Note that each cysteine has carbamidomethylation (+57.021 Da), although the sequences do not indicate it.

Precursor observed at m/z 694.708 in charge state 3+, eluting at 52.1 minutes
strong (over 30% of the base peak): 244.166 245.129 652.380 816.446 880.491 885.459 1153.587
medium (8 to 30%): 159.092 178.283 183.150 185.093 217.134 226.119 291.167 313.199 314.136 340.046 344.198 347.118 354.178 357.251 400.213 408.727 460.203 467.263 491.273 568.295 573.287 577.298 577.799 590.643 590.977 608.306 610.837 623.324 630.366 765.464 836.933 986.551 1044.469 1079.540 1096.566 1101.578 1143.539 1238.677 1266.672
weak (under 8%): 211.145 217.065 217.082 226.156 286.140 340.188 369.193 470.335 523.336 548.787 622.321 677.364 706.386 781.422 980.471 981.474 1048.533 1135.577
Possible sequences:
1. VGRPLELDTDGIWCILPK (99%)
Mods: only the fixed ones
Cleavages seen: 14 of 17
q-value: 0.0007
Order not fixed by the main ion series: V1-R3, P17-K18
Peak assignments:
159.092	imm W
183.150	internal-PL-CO
211.145	internal-PL
217.082	internal-DT
226.156	y2-H2O
244.166	y2
286.140	internal-DGI
313.199	b3
340.188	internal-PLE
347.118	internal-WC
357.251	y3
400.213	y6-NH3++
408.727	y6++
460.203	internal-IWC
470.335	y4
491.273	b9++
523.336	b5
548.787	b10++
568.295	b11-H2O++
573.287	internal-IWCI
577.298	b11++
577.799	b11++ M+1
590.643	y15+++
590.977	y15+++ M+1
630.366	y5
652.380	b6
765.464	b7
816.446	y6
836.933	y14++
880.491	b8
885.459	y15++
986.551	y8
1079.540	b10-NH3
1096.566	b10
1101.578	y9
1135.577	b11-H2O
1153.587	b11
1238.677	a12
1266.672	b12

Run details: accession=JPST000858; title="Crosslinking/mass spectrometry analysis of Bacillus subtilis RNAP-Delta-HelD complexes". Crosslinking mass spectrometry was used to probe how binding of the delta subunit and HelD reshapes Bacillus subtilis RNA polymerase. RNAP purified from a helD/rpoE deletion strain was assembled alone, with delta, with HelD, or with both. Each complex was crosslinked with sulfo-SDA and analysed unfractionated and as size-exclusion fractions enriched for crosslinked peptides. The sample: organism: Bacillus subtilis; material: purified RNA polymerase complex; genotype: RNAP from helD and rpoE (delta) deletion strain; treatment: HelD added; extract: SEC-enriched crosslinked peptides; fraction: SEC fraction 6. The digesting enzyme was trypsin. Data were collected on Orbitrap Fusion Lumos.